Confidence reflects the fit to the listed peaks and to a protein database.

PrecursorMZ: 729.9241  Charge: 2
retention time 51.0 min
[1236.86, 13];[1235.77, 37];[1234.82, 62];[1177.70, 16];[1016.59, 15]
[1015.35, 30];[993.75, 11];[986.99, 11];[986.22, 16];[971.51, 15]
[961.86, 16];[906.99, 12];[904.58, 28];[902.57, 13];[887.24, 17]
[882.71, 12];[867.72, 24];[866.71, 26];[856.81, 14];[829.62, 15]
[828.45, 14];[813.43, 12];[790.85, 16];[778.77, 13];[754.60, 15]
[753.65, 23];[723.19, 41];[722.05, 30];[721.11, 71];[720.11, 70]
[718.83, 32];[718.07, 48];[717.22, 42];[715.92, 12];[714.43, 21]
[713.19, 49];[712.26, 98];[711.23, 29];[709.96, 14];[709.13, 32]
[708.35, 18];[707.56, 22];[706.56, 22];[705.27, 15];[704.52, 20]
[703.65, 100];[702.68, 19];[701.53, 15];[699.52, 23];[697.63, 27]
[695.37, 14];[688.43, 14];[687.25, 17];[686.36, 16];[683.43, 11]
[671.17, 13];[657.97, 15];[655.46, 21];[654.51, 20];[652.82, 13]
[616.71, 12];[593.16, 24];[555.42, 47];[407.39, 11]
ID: SHGPDVIVVGPLLR (99%)
Modifications: none
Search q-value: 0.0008
Species: Homo sapiens
Observed mass: 1457.834 Da
Order not shown by the fragments: S1-H2, P4-V6, G10-R14
Assigned peaks: p-H2O++ at 721.11, y12 at 1234.82, y5 at 555.42, y12 isotope at 1235.77, b9 at 904.58, y8 at 866.71, y7 at 753.65, b7 at 706.56, y6 at 654.51, y11 at 1177.70

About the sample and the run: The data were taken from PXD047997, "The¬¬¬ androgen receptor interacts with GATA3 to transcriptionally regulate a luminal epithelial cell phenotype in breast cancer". The biological source of the sample is Homo sapiens. Sample conditions: material: breast cancer cell line chromatin; extract: chromatin immunoprecipitation (RIME). The digestion used trypsin. Recorded with CID fragmentation (instrument: LTQ Orbitrap Velos). Fragments were measured at unit resolution, so match them within 0.5 m/z.